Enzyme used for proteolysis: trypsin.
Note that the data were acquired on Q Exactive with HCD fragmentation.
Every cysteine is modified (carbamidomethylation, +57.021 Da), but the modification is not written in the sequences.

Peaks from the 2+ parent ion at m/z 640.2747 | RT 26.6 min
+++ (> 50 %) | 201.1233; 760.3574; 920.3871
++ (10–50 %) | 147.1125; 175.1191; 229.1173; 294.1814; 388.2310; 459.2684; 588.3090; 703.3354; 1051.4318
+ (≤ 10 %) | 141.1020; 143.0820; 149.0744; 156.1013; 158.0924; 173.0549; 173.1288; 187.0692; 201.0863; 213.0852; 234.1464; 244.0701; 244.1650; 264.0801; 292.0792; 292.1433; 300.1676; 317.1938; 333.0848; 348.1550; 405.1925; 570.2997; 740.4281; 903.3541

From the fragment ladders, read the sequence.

The precursor ion (m/z 640.2747, charge 2+) has a neutral mass of 1278.535 Da.

The y series goes from the C-terminus, and its starting value is water plus a proton (19.018):
y1 175.1191: +156.1013 = R
y3 317.1938: +142.0747 = a gap consistent with A + A
y4 388.2310: +71.0372 = A
y5 459.2684: +71.0374 = A
y6 588.3090: +129.0406 = E
y7 703.3354: +115.0264 = D
y8 760.3574: +57.0220 = G
y9 920.3871: +160.0297 = C(+57.02)
y10 1051.4318: +131.0447 = M
MH+ - last y ion: 228.11 = a gap that may be D + L/I, or E + V, or M + P (this step gives no order)

That gives <228.11>MCGDEAA<142.0747>R; these steps do not settle the rest.

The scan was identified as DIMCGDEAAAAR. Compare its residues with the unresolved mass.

228.11: DI, 228.111 by calculation
142.0747: AA, 142.074 by calculation
Its calculated mass is 1278.533 Da, and the precursor gives 1278.535.

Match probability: 0.99
Peak labels:
mz,ion
175.1191,y1
317.1938,y3
388.2310,y4
459.2684,y5
588.3090,y6
703.3354,y7
760.3574,y8
920.3871,y9
1051.4318,y10
229.1173,b2
158.0924,y1-NH3
300.1676,y3-NH3
570.2997,y6-H2O
903.3541,y9-NH3
201.1233,a2
143.0820,int AA
173.0549,int GD
201.0863,int EA
292.0792,int MC
333.0848,int CGD